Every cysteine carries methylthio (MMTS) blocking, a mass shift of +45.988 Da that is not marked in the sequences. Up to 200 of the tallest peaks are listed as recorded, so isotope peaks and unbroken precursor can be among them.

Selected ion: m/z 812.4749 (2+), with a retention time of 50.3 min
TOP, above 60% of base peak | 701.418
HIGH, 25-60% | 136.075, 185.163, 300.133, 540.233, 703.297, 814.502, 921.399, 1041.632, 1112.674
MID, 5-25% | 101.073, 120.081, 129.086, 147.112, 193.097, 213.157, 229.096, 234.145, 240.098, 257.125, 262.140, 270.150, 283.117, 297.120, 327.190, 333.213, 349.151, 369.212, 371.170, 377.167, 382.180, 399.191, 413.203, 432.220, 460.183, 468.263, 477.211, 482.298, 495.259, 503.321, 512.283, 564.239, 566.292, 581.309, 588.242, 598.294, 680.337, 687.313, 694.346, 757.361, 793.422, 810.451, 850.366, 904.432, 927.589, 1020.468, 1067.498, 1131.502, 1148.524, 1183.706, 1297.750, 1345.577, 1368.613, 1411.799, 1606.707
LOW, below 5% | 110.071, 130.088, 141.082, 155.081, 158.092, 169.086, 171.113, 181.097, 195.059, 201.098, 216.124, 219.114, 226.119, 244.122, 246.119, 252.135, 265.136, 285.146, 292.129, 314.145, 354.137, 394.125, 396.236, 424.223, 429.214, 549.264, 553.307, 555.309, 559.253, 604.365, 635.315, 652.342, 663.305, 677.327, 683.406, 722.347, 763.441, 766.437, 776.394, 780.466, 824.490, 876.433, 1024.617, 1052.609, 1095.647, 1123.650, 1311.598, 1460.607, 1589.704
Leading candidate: VINNAANILPTAVVSK
Certainty: 0.99
Share of listed intensity explained: 43% | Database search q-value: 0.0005 | Cleavage: one end was not made by the enzyme | Order not fixed by the main ion series: V1-I2, A12-V13
Peak assignments: y7 (701.418), y8 (814.502), y11 (1112.674), y10 (1041.632), a2 (185.163), internal-NNA (300.133), y9 (927.589), b2 (213.157), internal-PTAV (369.212), b5 (512.283), y12 (1183.706), y3 (333.213), y2 (234.145), y1 (147.112), internal-NNAA (371.170), internal-NAA (257.125), y13 (1297.750), y14 (1411.799), b7-NH3 (680.337), b8 (810.451), b8-NH3 (793.422), b5-NH3 (495.259), b6-NH3 (566.292), y5 (503.321), y7-H2O (683.406), b4-NH3 (424.223), y11-NH3 (1095.647), y10-NH3 (1024.617), y6 (604.365)

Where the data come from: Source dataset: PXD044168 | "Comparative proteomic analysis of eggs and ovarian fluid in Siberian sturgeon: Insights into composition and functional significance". The sample material stems from Acipenser baerii. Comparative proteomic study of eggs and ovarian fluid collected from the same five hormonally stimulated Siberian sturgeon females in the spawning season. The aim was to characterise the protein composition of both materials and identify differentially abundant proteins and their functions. The protease here was trypsin. MS instrument: Orbitrap Exploris 480.